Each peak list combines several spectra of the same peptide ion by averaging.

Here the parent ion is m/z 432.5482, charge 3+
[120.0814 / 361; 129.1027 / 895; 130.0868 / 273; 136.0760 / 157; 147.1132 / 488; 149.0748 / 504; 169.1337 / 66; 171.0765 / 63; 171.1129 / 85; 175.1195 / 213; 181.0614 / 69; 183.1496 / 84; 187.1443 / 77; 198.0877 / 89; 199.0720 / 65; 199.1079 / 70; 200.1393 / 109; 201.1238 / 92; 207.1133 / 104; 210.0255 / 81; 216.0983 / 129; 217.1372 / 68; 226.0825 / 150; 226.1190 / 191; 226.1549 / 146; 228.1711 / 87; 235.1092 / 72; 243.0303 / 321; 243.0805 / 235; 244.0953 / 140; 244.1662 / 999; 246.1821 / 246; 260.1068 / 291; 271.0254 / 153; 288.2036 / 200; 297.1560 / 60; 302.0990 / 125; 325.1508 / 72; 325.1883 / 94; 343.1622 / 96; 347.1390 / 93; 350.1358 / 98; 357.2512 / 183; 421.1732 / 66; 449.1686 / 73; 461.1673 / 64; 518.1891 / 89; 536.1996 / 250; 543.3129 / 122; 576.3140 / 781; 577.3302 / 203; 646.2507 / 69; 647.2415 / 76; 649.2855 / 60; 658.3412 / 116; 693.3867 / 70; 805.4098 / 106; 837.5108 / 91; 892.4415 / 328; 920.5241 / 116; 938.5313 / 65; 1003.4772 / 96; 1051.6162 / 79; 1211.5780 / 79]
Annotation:
- 147.1132: y1 +K
- 244.1662: y2 +P
- 357.2512: y3 +I
- 543.3129: y5 +AD
- 658.3412: y6 +D
- 805.4098: y7 +F
- 892.4415: y8 +S
- 129.1027: y1-H2O
- 130.0868: y1-NH3
- 226.1549: y2-H2O
- 1003.4772: y9-NH3
- 302.0990: DAD internal
- 350.1358: SFD internal
- 421.1732: SFDA internal
- 449.1686: FDAD internal
- 120.0814: F immonium
Candidates: {"KM(ox)QSFDADIPK": "99%"}
Elemental formula: C56H90N14O19S
Matched intensity: 40%
Bonds covered: 7 of 10
Source protein: 3-dehydroquinate dehydratase (aroD, P05194)
Taxon: Escherichia coli

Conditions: Species of origin: Escherichia coli. Fragmented using HCD.